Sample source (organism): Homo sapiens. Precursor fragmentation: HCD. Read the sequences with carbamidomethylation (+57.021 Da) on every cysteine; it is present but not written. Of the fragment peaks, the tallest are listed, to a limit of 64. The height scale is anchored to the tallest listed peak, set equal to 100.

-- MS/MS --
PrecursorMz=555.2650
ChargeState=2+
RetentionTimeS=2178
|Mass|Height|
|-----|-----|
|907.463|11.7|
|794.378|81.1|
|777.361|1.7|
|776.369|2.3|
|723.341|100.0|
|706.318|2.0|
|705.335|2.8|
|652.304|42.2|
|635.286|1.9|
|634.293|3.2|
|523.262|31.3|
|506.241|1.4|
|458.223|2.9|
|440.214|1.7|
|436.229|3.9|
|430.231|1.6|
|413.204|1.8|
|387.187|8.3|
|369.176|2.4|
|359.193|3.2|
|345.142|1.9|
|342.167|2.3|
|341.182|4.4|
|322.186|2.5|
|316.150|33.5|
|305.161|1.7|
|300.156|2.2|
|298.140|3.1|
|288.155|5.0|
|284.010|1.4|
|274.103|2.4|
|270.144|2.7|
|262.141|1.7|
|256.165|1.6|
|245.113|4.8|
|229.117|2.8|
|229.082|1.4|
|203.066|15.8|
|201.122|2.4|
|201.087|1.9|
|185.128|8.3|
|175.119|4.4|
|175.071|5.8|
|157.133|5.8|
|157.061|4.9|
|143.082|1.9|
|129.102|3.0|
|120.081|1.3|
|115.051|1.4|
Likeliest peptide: SDLAAESNFR - confident, 99%
Modified residues: none
Chemical formula: C46H72N14O18
Theoretical neutral mass: 1108.5149 Da
Error: +0.5 ppm
Matched intensity: 91%
Species: Homo sapiens
Peak identities: 120.081 F immonium | 143.082 AA internal | 157.133 LA-CO internal | 175.071 a2 | 175.119 y1 | 185.128 LA internal | 201.087 AE internal | 201.122 DL-CO internal | 203.066 b2 | 229.117 DL internal | 256.165 LAA internal | 288.155 a3 | 298.140 b3-H2O | 300.156 DLA internal | 305.161 y2-NH3 | 316.150 b3 | 322.186 y2 | 359.193 a4 | 369.176 b4-H2O | 387.187 b4 | 430.231 a5 | 436.229 y3 | 440.214 b5-H2O | 458.223 b5 | 506.241 y4-NH3 | 523.262 y4 | 634.293 y5-H2O | 652.304 y5 | 705.335 y6-H2O | 706.318 y6-NH3 | 723.341 y6 | 776.369 y7-H2O | 794.378 y7 | 907.463 y8